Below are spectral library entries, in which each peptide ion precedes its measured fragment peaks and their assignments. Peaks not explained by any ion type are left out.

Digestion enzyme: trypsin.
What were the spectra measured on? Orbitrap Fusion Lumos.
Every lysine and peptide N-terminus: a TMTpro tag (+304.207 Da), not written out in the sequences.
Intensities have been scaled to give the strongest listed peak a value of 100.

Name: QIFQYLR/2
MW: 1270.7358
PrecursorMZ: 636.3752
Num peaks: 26
175.119 100 y1
271.176 21 y2-NH3
288.202 18 y2
305.214 11 whole tag
389.217 21 IFQ internal
405.277 12 a1
433.273 79 b1
434.239 33 y3-NH3
439.197 18 FQY internal
451.266 23 y3
518.360 11 a2
546.358 99 b2
552.284 11 IFQY internal
562.298 10 y4-NH3
579.325 21 y4
627.364 8 prec-H2O^2
627.861 11 prec-NH3^2
665.429 8 a3
693.425 69 b3
709.365 14 y5-NH3
726.392 42 y5
793.490 15 a4
821.484 85 b4
839.476 46 y6
956.555 15 a5
984.545 41 b5
Conf.: secure, 99%

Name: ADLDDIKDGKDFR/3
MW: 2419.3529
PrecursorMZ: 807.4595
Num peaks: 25
305.161 4 y2-NH3
305.216 8 whole tag
322.187 100 y2
376.252 9 b1
463.772 17 y5^2
491.279 16 b2
604.358 3 b3
605.360 8 KDG internal
719.390 14 b4
747.919 8 b8^2
748.418 11 b8^2 M+1
793.978 17 y8^2
794.478 23 y8^2 M+1
801.786 10 prec-NH3^3
834.417 26 b5
851.491 15 y9^2
851.994 17 y9^2 M+1
909.516 5 y5-NH3
926.537 42 y5
965.553 7 y11^2
966.053 13 y11^2 M+1
1023.561 6 y6-H2O
1050.097 22 b11^2
1494.838 8 b8
1495.835 9 b8 M+1
Conf.: secure, 99%

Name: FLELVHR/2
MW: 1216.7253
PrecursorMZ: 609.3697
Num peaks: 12
110.071 100 immonium H
175.119 71 y1
295.151 19 y2-NH3
305.214 48 whole tag
394.218 12 y3-NH3
452.282 24 b1
507.303 18 y4-NH3
524.328 35 y4
600.855 23 prec-NH3^2
694.410 55 b3
807.495 47 b4
906.563 44 b5
Conf.: probable, 95%

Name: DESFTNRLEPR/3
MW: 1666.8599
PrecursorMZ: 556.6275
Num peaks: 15
255.146 11 y2-NH3
272.171 100 y2
305.215 9 whole tag
420.242 8 b1
560.298 14 y9^2
618.302 5 b3-H2O
624.818 34 y10^2
636.314 12 b3
653.373 6 y5-NH3
698.854 36 b9^2
767.412 7 y6-NH3
783.381 6 b4
868.459 5 y7-NH3
884.437 7 b5
1015.525 7 y8-NH3
Conf.: secure, 99%

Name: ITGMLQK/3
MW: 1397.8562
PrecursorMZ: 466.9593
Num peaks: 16
226.163 4 y1^2
281.680 11 y2-NH3^2
305.215 12 whole tag
390.303 10 a1
418.297 21 b1
451.320 74 y1
519.345 14 b2
558.356 5 b3-H2O
561.368 4 y2-H2O
562.351 32 y2-NH3
576.366 100 b3
579.378 41 y2
679.412 36 a4
692.463 6 y3
707.407 71 b4
820.492 9 b5
Conf.: secure, 99%

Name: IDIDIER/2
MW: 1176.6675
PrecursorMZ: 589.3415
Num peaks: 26
175.119 46 y1
201.124 3 DI-CO internal
229.118 3 DI internal
243.134 3 IE internal
287.136 9 y2-NH3
304.162 6 y2
305.215 7 whole tag
344.145 5 DID internal
390.305 6 a1
400.219 6 y3-NH3
417.245 100 y3
418.299 14 b1
457.229 5 DIDI internal
515.247 4 y4-NH3
532.273 6 y4
533.326 32 b2
580.334 2 prec-H2O^2
628.332 4 y5-NH3
645.356 68 y5
646.411 9 b3
743.356 3 y6-NH3
760.380 12 y6
761.438 77 b4
846.525 2 a5
874.522 11 b5
1003.557 8 b6
Conf.: secure, 99%